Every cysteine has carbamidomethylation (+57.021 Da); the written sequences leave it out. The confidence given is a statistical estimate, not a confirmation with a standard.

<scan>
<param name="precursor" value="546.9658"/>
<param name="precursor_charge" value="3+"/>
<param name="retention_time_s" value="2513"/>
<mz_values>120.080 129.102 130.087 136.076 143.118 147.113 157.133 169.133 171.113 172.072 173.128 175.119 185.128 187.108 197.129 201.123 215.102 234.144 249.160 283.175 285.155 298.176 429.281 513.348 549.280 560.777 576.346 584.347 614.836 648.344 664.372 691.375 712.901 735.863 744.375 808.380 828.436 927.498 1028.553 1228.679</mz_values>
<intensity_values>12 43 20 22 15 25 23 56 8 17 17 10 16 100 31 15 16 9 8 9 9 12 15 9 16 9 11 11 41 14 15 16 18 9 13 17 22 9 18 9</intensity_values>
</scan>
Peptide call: DVPVTVTVHDFPGKK, 99%
Mods: none | Chemical formula: C75H119N19O22 | Monoisotopic mass: 1637.8777 Da | Share of listed intensity explained: 69% | Bonds covered: 10 of 14 | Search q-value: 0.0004 | Protein match: Complement C3 (C3, P01024) | Position in protein: 52-66 | Observed mass: 1637.876 Da | Termini: one end was not made by the enzyme | Stretches of unproven order: D1-V2, T5-V6, P12-K14
Explained peaks: a2 (187.108), int. VP-CO (169.133), y1-H2O (129.102), y11 2+ (614.836), int. VP (197.129), y1 (147.113), y7 (828.436), y1-NH3 (130.087), y13 2+ (712.901), y9 (1028.553), int. VT-CO (173.128), y6 (691.375), b2 (215.102), y12 2+ (664.372), int. VT (201.123), y4 (429.281), F immonium (120.080), int. PVT (298.176), y5 (576.346), y8 (927.498), int. PGK (283.175), y11 (1228.679)

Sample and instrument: The analysed material came from Homo sapiens. The sample: material: depleted plasma; time: baseline; treatment: none (pre-treatment); clinical group: axial spondyloarthritis, responder. Enzyme used for proteolysis: trypsin. Data were collected on Q Exactive HF.